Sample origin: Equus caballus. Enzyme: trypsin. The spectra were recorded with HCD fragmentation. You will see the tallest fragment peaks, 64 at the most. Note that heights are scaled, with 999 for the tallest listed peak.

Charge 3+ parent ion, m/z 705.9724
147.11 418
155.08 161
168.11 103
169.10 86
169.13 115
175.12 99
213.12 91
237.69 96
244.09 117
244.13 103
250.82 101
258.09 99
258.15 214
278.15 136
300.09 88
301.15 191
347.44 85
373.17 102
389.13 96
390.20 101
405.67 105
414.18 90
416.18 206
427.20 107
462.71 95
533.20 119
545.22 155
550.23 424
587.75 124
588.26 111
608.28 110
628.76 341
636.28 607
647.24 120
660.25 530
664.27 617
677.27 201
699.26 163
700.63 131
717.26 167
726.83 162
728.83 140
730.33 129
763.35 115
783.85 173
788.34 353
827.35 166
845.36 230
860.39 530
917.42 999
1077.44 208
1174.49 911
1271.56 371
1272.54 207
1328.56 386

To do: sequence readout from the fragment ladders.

Since the precursor at m/z 705.9724 has charge 3+, its neutral mass is 2114.895 Da.

y ions: C-terminus first, starting mass water plus a proton (19.018):
y1 147.11: +128.09 = K
y3 390.20: +243.09 = tentatively D + Q, or E + N, or G + W, order unknown
y4 550.23: +160.03 = C(+57.02)
y5 664.27: +114.04 = N
y6 763.35: +99.08 = V
y7 860.39: +97.04 = P
y8 917.42: +57.03 = G
y9 1077.44: +160.02 = C(+57.02)
y10 1174.49: +97.05 = P
y11 1271.56: +97.07 = P
Subtracting the last y ion from MH+: 844.34 = a gap, not read here

b-ion series, N-terminus onward, starting at 1.007 (a proton):
b(n) 301.15: +300.14 = a gap, not read here
b(n) 416.18: +115.03 = D
b(n) 545.22: +129.04 = E
b(n) 660.25: +115.03 = D
b(n) 788.34: +128.09 = K
b(n) 845.36: +57.02 = G

Combined: <gap 300.14>DEDKGPPC(+57.02)GPVNC(+57.02)<gap 243.09>K. These steps give only the mass of each gap.

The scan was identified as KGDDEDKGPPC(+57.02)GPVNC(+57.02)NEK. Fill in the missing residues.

300.14 Da is KGD, whose residues add up to 300.143.
243.09 Da is NE, whose residues add up to 243.086.
The whole peptide comes to 2114.900 Da, against 2114.895 measured.

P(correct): 0.99
Explained peaks: [(147.11, "y1"), (155.08, "GP internal"), (168.11, "b2-H2O"), (169.10, "b2-NH3"), (244.09, "NE internal"), (244.13, "DK internal"), (258.09, "PC(+57.02) internal"), (258.15, "y2-H2O"), (301.15, "b3"), (373.17, "y3-NH3"), (390.20, "y3"), (414.18, "b8-H2O²⁺"), (416.18, "b4"), (462.71, "b9-H2O²⁺"), (533.20, "y4-NH3"), (545.22, "b5"), (550.23, "y4"), (587.75, "y10²⁺"), (608.28, "PPC(+57.02)GPV internal"), (628.76, "b12²⁺"), (636.28, "y11²⁺"), (647.24, "y5-NH3"), (660.25, "b6"), (664.27, "y5"), (726.83, "b14²⁺"), (728.83, "y13²⁺"), (763.35, "y6"), (783.85, "b15²⁺"), (788.34, "b7"), (827.35, "b8-H2O"), (845.36, "b8"), (860.39, "y7"), (917.42, "y8"), (1077.44, "y9"), (1174.49, "y10"), (1271.56, "y11"), (1328.56, "y12")]